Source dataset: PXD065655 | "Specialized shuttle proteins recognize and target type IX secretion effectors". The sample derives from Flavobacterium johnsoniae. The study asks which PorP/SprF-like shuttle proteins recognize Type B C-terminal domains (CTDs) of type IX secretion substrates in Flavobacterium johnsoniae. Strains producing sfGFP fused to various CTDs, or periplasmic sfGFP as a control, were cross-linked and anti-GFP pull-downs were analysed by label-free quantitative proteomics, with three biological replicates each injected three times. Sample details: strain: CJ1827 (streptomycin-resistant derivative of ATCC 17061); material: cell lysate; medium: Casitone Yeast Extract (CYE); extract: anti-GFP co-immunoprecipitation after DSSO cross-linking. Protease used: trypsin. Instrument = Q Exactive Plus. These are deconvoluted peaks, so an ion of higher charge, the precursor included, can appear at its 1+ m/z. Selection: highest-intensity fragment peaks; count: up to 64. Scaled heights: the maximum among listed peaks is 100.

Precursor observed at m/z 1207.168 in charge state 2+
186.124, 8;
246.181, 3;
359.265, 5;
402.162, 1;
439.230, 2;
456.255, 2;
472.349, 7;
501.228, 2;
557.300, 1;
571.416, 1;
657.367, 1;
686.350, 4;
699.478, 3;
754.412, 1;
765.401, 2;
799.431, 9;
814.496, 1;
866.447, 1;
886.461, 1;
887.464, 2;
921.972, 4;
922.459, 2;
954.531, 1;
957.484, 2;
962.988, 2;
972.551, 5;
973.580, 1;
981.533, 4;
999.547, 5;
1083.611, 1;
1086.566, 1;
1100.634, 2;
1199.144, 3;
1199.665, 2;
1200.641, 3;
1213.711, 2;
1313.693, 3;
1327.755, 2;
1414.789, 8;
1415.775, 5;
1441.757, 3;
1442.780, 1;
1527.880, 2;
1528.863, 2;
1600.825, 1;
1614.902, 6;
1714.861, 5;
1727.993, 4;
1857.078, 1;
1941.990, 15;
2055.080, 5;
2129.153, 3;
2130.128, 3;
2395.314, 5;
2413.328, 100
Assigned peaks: 246.18 (y(2)) | 359.27 (y(3)) | 472.35 (y(4)) | 571.42 (y(5)) | 699.48 (y(6)) | 814.50 (y(7)) | 1100.63 (y(10)) | 1213.71 (y(11)) | 1327.76 (y(12)) | 1414.79 (y(13)) | 1527.88 (y(14)) | 1614.90 (y(15)) | 1727.99 (y(16)) | 2129.15 (y(20)) | 186.12 (b(1)) | 456.26 (b(4)) | 557.30 (b(5)) | 686.35 (b(6)) | 799.43 (b(7)) | 886.46 (b(8)) | 999.55 (b(9)) | 1086.57 (b(10)) | 1200.64 (b(11)) | 1313.69 (b(12)) | 657.37 (b(12)++) | 1441.76 (b(13)) | 1714.86 (b(16)) | 921.97 (b(17)++) | 1941.99 (b(18)) | 2055.08 (b(19)) | 1083.61 (y(10)-NH3) | 439.23 (b(4)-NH3) | 981.53 (b(9)-H2O) | 962.99 (b(18)-NH3++) | 2413.33 (prec) | 402.16 (internal-GNTE)
ID: (cam)-KVGNTELSISNLQSADQVLLVK
Reliability: more likely than not, 75%
Alternatives: K(cam)VGNTELSISNLQSADQVLLVK [less likely, 10%]
The peaks do not settle the modification site.
Protein: T9SS sorting signal type C domain-containing protein (SAMN05444388_1341, A0A1M5WDX0) | Organism: Flavobacterium johnsoniae